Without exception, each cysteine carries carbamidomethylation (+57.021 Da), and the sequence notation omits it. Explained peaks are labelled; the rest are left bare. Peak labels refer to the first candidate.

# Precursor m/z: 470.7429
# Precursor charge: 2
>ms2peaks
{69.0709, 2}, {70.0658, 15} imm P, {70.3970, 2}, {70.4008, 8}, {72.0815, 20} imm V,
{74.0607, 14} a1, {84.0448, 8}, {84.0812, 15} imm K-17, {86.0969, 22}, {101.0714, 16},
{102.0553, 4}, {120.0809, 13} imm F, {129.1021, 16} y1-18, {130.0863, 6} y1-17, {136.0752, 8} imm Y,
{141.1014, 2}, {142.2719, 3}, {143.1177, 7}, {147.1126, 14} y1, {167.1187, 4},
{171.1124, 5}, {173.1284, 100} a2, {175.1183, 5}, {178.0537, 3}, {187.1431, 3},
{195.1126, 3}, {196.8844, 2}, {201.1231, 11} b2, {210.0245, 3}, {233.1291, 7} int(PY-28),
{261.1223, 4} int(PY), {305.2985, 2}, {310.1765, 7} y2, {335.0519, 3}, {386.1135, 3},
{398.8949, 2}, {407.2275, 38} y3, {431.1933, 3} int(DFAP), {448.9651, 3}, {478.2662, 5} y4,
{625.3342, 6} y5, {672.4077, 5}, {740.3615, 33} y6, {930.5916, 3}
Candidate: TVDFAPYK [very strong]
Modifications: none
Chemical formula: C45H65N9O13
Monoisotopic mass: 939.4702 Da
Share of listed intensity explained: 73%
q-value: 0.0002
From protein: DUF4136 domain-containing protein (SAMN05444388_11386, A0A1M6S526)
Taxon: Flavobacterium johnsoniae
Neutral mass: 939.471 Da

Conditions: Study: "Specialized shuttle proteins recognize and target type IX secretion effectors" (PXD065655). The sample analysed here came from Flavobacterium johnsoniae. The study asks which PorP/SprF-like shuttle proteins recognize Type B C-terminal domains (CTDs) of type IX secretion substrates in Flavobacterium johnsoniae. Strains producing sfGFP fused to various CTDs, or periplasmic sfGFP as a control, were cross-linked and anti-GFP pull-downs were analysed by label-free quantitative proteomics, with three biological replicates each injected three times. Conditions of this sample: strain: CJ1827 (streptomycin-resistant derivative of ATCC 17061); material: cell lysate; medium: Casitone Yeast Extract (CYE); extract: anti-GFP co-immunoprecipitation after DSSO cross-linking. Enzyme: trypsin. Measurements were performed with Q Exactive Plus as the instrument. Note that fragments of known charge are reported as if singly charged.